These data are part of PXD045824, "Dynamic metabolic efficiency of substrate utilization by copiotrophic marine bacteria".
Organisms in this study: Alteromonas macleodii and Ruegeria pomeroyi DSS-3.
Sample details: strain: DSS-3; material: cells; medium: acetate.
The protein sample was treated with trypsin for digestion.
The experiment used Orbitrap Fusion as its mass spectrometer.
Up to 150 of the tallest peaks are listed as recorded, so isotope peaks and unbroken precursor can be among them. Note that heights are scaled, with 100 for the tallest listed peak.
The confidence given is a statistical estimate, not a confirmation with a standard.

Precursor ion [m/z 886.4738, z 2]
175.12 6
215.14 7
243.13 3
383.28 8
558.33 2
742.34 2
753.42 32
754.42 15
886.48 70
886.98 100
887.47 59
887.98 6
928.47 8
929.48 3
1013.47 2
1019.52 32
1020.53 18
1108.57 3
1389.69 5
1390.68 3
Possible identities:
1) ILRPASDPFQASGGLSR (60%)
2) other (40%)
Ions assigned:
mz,ion
175.12,y(1)
383.28,b(3)
753.42,b(7)
754.42,b(7) M+1
886.48,precursor^2
886.98,precursor^2 M+1
887.47,precursor^2 M+2
887.98,precursor^2 M+3
1019.52,y(10)
1020.53,y(10) M+1
1108.57,b(10)-NH3